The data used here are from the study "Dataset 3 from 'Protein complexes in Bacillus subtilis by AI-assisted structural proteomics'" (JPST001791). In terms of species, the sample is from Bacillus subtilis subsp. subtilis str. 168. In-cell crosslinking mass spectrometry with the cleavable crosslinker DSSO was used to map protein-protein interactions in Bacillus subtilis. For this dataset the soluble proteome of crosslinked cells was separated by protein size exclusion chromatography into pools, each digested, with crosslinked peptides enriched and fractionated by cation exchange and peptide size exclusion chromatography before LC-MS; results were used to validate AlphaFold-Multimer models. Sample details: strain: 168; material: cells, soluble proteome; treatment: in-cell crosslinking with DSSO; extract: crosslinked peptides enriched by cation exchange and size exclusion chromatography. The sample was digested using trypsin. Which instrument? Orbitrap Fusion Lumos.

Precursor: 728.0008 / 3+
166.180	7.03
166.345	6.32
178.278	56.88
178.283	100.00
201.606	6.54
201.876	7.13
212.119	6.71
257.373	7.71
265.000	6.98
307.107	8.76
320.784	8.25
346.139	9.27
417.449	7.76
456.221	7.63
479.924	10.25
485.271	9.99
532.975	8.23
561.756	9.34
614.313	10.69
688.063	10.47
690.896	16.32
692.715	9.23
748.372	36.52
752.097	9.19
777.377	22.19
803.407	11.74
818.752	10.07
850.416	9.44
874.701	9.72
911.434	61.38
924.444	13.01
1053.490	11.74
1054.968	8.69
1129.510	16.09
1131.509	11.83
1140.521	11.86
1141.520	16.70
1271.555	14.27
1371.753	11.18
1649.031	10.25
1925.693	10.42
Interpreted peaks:
748.372	y6
911.434	y7 +Y
456.221	y7^2+
1129.510	y9 +SM
485.271	b4
614.313	b5 +E
777.377	b6 +Y
924.444	b7 +F
1053.490	b8 +E
1140.521	b9 +S
1271.555	b10 +M
561.756	b9-H2O^2+
1141.520	b9 M+1
Proposed peptide: KNELEYFESMYEEEITK
Confidence in the match: 99%
Formula: C97H144N20O35S; Precursor error: -0.8 ppm; Explained intensity: 38%; Backbone bonds with an ion: 8 of 16; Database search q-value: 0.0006; Protein's organism: Bacillus subtilis